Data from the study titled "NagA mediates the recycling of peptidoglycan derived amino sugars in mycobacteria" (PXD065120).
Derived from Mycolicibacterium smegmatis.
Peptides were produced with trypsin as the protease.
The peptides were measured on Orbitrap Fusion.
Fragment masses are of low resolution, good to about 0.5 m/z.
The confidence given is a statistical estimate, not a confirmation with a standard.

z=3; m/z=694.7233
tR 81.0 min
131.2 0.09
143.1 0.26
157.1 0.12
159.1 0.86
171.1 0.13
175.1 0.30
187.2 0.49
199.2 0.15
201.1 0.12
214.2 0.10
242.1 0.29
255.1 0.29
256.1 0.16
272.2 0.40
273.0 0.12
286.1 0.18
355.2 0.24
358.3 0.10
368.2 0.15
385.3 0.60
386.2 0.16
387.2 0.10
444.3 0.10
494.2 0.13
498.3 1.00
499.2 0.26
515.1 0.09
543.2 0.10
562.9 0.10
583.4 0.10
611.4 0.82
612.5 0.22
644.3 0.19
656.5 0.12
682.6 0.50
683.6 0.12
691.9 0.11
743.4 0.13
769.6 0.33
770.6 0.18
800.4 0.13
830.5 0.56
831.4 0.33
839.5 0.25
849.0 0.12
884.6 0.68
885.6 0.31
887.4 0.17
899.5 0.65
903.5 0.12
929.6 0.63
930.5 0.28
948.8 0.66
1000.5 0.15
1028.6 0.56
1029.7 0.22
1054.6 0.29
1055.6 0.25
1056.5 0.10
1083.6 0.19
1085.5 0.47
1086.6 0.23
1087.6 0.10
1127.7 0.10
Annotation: a2 at 159.1, y1 at 175.1, b2 at 187.2, y2 at 272.2, b3 at 286.1, b7 2+ at 358.3, y3-NH3 at 368.2, y3 at 385.3, y3 isotope at 386.2, b5 at 444.3, y4 at 498.3, y4 isotope at 499.2, b10 2+ at 515.1, b6-NH3 at 583.4, y5 at 611.4, y5 isotope at 612.5, y6 at 682.6, y6 isotope at 683.6, b14-H2O 2+ at 691.9, y7 at 769.6, y7 isotope at 770.6, b8 at 830.5, b8 isotope at 831.4, y16-H2O 2+ at 839.5, y8 at 884.6, y8 isotope at 885.6, b9 at 929.6, b9 isotope at 930.5, y18 2+ at 948.8, b10 at 1028.6, b10 isotope at 1029.7, y10 at 1054.6, b11 at 1085.5, b11 isotope at 1086.6
Best match: SVVTGRDDVVGLDSAIILPR (prob. 0.99)
Modifications: none; Molecular formula: C90H156N26O30; Calculated monoisotopic mass: 2081.1481 Da; Precursor error: +0.0 ppm; Protein: Glycine--tRNA ligase (glyS, A0R0R9); Protein positions: 52-71; Organism: Mycolicibacterium smegmatis; Order not shown by the fragments: S1-V2, T4-G5, R6-D7